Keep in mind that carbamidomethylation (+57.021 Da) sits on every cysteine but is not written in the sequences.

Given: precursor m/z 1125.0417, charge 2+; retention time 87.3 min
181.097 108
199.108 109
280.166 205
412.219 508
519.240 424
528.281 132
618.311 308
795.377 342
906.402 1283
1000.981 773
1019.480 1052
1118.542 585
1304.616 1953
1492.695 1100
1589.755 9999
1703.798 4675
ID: TFPTVNPSTGEVICQVAEGDK 0.99
Modifications: only the fixed ones | Precursor error: +0.3 ppm | Explained intensity: 99% | Protein: Aldehyde dehydrogenase, mitochondrial (ALDH2, P05091) | Protein's organism: Homo sapiens | Order not shown by the fragments: T1-F2, P3-V5, S8-T9, G10-E11, C14-Q15, A17-K21
Ions assigned: 181.097 is internal PT-H2O; 199.108 is internal PT; 412.219 is internal PTVN; 519.240 is y5; 528.281 is b5-H2O; 618.311 is y6; 795.377 is y15++; 906.402 is y8; 1000.981 is y19++; 1019.480 is y9; 1118.542 is y10; 1304.616 is y12; 1492.695 is y14; 1589.755 is y15; 1703.798 is y16

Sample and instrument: Sample source (organism): Homo sapiens. Sample details: clinical group: ovarian cancer metastasis; extract: ECM enrichment, urea solubilization, trypsin digest. The proteins were cleaved with trypsin. MS used: Q Exactive.